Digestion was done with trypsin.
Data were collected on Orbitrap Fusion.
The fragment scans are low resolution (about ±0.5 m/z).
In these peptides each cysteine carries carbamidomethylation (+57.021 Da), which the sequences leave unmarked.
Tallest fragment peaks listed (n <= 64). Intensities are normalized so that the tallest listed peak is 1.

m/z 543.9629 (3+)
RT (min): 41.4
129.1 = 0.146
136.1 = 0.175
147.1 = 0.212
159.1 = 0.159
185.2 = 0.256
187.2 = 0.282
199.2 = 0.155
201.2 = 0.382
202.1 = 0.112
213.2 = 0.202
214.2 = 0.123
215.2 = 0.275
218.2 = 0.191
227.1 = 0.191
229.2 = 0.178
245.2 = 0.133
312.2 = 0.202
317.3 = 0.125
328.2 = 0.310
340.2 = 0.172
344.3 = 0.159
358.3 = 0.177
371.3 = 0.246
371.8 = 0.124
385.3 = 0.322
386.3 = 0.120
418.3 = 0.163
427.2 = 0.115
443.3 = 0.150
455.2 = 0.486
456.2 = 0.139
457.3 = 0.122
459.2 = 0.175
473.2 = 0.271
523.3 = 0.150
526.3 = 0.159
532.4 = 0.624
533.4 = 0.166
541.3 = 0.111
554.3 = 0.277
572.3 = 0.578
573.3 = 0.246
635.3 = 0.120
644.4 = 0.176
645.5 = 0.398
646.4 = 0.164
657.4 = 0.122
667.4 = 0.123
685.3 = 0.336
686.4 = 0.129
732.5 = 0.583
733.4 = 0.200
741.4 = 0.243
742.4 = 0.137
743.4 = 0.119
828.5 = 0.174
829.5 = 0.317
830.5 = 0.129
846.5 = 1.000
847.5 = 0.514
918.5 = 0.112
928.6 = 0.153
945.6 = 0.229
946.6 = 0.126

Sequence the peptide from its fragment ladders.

The precursor's neutral mass is 1628.867 Da, given m/z 543.9629 and charge 3+.

y series, read from the C-terminus, beginning at water plus a proton (19.018):
y1 147.1: +128.1 = K/Q
y2 218.2: +71.1 = A
y3 317.3: +99.1 = V
y4 418.3: +101.0 = T
y5 532.4: +114.1 = N
y6 645.5: +113.1 = L/I
y7 732.5: +87.0 = S
y8 846.5: +114.0 = N
y9 945.6: +99.1 = V
Step from the final y ion to the whole peptide (MH+): 684.3 = a stretch of undetermined residues

We read the b series from the N-terminus, starting from a proton (1.007):
b2 245.2: +244.2 = possibly D + E, or F + P, or L/I + M, or M(+15.99) + P
b3 358.3: +113.1 = L/I
b4 473.2: +114.9 = D
b5 572.3: +99.1 = V
b6 685.3: +113.0 = L/I

Combined: (244.2 Da)LDVLVNSLNTVA(K/Q). These steps give only the mass of each gap. L = Leu or Ile.

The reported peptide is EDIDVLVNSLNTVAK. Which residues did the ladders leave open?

ED weighs 244.070, for the gap of 244.2.
Whole peptide: calculated 1628.862 Da, measured 1628.867.

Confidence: 99%
Peak identities: y1 +K 147.1; y2 +A 218.2; y3 +V 317.3; y4 +T 418.3; y5 +N 532.4; y6 +L 645.5; y7 +S 732.5; y8 +N 846.5; y9 +V 945.6; b2 +ED 245.2; b3 +I 358.3; b4 +D 473.2; b5 +V 572.3; b6 +L 685.3; y1-H2O 129.1; y2-NH3 201.2; y9-NH3 928.6; b2-H2O 227.1; b3-H2O 340.2; b4-H2O 455.2; b5-H2O 554.3; b12++ or a6 657.4; b4-H2O iso1 456.2; y5 iso1 533.4; b5 iso1 573.3; y6 iso1 646.4; b6 iso1 686.4; y7 iso1 733.4; y8 iso1 847.5; y9 iso1 946.6